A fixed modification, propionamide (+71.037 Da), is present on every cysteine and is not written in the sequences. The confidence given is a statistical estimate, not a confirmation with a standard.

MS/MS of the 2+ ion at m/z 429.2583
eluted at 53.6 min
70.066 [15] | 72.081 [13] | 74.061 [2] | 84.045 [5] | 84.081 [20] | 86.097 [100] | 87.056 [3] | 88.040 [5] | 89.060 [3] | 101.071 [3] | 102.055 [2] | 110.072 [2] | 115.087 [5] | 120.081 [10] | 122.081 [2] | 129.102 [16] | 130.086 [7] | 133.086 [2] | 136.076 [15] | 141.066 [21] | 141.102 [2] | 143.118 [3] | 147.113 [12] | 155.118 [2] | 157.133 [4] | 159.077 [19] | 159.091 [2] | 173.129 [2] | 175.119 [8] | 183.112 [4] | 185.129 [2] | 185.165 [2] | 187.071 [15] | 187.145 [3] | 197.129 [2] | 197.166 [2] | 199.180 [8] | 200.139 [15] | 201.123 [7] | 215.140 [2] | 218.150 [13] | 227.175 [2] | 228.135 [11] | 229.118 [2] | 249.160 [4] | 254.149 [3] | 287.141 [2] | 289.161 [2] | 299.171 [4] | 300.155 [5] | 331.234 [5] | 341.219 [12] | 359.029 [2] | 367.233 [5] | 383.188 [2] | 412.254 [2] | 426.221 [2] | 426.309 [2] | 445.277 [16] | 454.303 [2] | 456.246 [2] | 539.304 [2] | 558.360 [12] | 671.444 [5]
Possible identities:
  ADLINIAK - 0.99
Modified residues: none; Share of listed intensity explained: 67%; Backbone bonds with an ion: 6 of 7; Observed mass: 856.502 Da
Fragment annotation:
- 84.081: Imm-K-NH3
- 86.097: Imm-L/I
- 87.056: Imm-N
- 88.040: Imm-D
- 129.102: y1-H2O
- 130.086: y1-NH3
- 147.113: y1
- 157.133: int(IA-CO)
- 159.077: a2
- 185.129: int(IA)
- 187.071: b2
- 199.180: int(LI-CO)
- 200.139: y2-H2O
- 201.123: y2-NH3
- 218.150: y2
- 227.175: int(LI)
- 228.135: int(IN)
- 229.118: int(DL)
- 299.171: int(NIA)
- 300.155: b3
- 331.234: y3
- 341.219: int(LIN)
- 412.254: int(INIA)
- 445.277: y4
- 454.303: int(LINI)
- 456.246: int(DLIN)
- 558.360: y5
- 671.444: y6

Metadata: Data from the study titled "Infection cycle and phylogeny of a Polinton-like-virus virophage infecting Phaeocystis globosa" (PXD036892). Viral lysates: SDS lysis, SDS-PAGE and in-gel trypsin digestion, 60 min gradient. Cells: SDS lysis, bead beating and sonication, S-Trap in-solution trypsin digestion, 120 min gradient. Nano-LC-MS/MS on Q Exactive Plus or HF, positive mode, data-dependent HCD. The sample: method: Q Exactive HF. Protease used: trypsin. The experiment used HCD for fragmentation.